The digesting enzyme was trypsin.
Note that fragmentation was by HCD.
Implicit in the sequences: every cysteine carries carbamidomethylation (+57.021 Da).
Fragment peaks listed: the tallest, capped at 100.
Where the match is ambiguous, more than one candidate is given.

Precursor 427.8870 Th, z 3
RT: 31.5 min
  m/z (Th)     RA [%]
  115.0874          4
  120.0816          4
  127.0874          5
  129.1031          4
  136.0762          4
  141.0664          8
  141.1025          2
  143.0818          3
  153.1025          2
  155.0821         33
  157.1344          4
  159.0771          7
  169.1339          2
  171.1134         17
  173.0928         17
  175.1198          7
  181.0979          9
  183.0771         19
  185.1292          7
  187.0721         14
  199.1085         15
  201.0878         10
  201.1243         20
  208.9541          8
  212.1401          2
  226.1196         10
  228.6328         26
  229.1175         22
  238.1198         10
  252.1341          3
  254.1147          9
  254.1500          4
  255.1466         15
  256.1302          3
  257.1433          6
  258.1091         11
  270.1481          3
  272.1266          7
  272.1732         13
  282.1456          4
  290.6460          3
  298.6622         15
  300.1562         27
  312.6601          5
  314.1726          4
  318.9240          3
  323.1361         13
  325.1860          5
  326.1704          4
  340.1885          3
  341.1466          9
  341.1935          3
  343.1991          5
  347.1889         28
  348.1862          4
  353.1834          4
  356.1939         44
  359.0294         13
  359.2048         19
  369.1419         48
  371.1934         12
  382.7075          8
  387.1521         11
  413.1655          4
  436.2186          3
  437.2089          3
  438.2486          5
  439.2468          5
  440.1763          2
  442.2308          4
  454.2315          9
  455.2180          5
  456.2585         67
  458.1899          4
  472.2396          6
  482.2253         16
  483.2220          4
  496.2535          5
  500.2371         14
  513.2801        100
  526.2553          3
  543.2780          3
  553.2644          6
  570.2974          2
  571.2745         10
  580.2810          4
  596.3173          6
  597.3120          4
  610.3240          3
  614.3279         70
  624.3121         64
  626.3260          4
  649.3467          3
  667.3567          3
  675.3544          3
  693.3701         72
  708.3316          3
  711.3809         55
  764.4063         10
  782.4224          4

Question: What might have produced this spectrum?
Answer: EAADLAPTGPSPR (high, 99%)

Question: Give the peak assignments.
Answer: 513.2801 [y5], 693.3701 [y7-H2O], 614.3279 [y6], 456.2585 [y4], 711.3809 [y7], 369.1419 [b4-H2O], 356.1939 [y7++], 155.0821 [int GP], 347.1889 [y7-H2O++], 300.1562 [int ADL], 228.6328 [y4++], 229.1175 [int DL], 201.1243 [int DL-CO], 183.0771 [b2-H2O], 359.2048 [y3], 171.1134 [int PT-CO], 173.0928 [a2], 482.2253 [b5-H2O], 199.1085 [int PT], 255.1466 [y2-NH3], 298.6622 [y6-H2O++], 187.0721 [int AD], 500.2371 [b5], 272.1732 [y2], 371.1934 [int AADL], 387.1521 [b4], 258.1091 [int AAD], 201.0878 [b2], 764.4063 [y8-H2O], 238.1198 [int PTG-H2O], 571.2745 [b6], 254.1147 [b3-H2O], 181.0979 [int PT-H2O], 141.0664 [int TG-H2O], 382.7075 [y8-H2O++], 175.1198 [y1], 185.1292 [int LA], 272.1266 [b3], 159.0771 [int TG], 553.2644 [b6-H2O], 257.1433 [y5++], 472.2396 [a5], 596.3173 [y6-H2O], 496.2535 [y5-NH3], 127.0874 [int GP-CO], 439.2468 [y9-H2O++], 438.2486 [y4-H2O], 115.0874 [int AA-CO], 157.1344 [int LA-CO], 282.1456 [int PSP], 782.4224 [y8], 353.1834 [int PTGP], 341.1935 [y3-H2O], 270.1481 [int APT], 143.0818 [int AA], 256.1302 [int PTG], 543.2780 [a6], 252.1341 [int APT-H2O]